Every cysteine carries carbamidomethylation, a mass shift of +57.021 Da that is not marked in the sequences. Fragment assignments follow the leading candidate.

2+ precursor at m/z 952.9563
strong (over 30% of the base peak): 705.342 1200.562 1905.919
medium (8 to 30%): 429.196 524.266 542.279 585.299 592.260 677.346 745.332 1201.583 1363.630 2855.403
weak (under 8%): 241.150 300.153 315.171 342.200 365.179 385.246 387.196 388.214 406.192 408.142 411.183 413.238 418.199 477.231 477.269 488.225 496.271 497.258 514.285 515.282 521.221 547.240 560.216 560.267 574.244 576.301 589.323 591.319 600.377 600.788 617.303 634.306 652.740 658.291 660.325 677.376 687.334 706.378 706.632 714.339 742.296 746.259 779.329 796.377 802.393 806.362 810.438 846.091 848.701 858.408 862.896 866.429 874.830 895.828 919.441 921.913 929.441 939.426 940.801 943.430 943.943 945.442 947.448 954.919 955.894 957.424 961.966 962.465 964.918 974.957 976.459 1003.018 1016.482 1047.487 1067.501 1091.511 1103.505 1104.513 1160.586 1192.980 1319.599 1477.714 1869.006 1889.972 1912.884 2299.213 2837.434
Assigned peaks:
387.196: y3 +PDR
585.299: y5 +PT
745.332: y6 +C
858.408: y7 +L
929.441: y8 +A
1016.482: y9 +S
1103.505: y10 +S
1200.562: y11 +P
600.788: y11++
1363.630: y12 +Y
796.377: y14++ +DL
429.196: b4
542.279: b5 +L
705.342: b6 +Y
802.393: b7 +P
976.459: b9 +SS
1047.487: b10 +A
1160.586: b11 +L
411.183: b4-H2O
524.266: b5-H2O
687.334: b6-H2O
514.285: a5
677.346: a6
943.943: precursor-H2O++
300.153: ALD internal
342.200: LDL internal
413.238: ALDL internal
Potential peptides:
  EALDLYPSSALCPTPDR | secure
PTMs: only the fixed ones; Molecular formula: C82H129N21O29S; Calculated monoisotopic mass: 1903.8986 Da; Precursor error: -0.3 ppm; Share of listed intensity explained: 57%; Backbone bonds with an ion: 11 of 16

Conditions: The protease used was trypsin. Tandem mass spectra were obtained on timsTOF Pro.